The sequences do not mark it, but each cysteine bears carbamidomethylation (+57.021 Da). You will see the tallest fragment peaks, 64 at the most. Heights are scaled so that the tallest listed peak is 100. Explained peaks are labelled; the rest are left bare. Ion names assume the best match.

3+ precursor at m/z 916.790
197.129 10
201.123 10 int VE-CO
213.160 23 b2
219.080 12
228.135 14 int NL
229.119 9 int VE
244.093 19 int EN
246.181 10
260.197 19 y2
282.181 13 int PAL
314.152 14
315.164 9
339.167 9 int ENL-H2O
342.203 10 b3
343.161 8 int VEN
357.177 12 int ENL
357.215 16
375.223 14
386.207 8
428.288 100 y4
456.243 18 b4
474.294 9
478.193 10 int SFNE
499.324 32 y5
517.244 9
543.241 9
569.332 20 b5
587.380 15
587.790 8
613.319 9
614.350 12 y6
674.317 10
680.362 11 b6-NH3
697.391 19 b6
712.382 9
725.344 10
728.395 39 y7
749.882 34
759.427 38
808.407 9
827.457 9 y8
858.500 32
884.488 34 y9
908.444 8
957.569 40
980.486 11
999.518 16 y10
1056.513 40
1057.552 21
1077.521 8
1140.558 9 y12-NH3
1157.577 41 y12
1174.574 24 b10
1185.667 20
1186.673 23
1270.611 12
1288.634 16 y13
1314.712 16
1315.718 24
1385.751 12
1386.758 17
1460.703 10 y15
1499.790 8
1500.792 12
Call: IVENLQSFNEITAMTGDGVNDAPALK via the M+1 peak
Posterior probability: 0.90
Molecular formula: C118H191N31O42S; Calculated monoisotopic mass: 2746.3484 Da; Cleavages seen: 17 of 25; From protein: Sarcoplasmic/endoplasmic reticulum calcium ATPase 3 (ATP2A3, Q93084); Protein's organism: Homo sapiens; Neutral mass: 2747.348 Da (M+1 peak); Residues the ladder does not order: I1-V2, S7-E10, T12-A13, T15-G16, P23-A24, L25-K26

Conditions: The origin of the sample is Homo sapiens. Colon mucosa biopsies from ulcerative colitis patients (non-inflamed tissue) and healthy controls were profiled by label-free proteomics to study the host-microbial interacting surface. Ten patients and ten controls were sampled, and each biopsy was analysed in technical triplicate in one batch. enzyme=trypsin. Acquired with HCD fragmentation.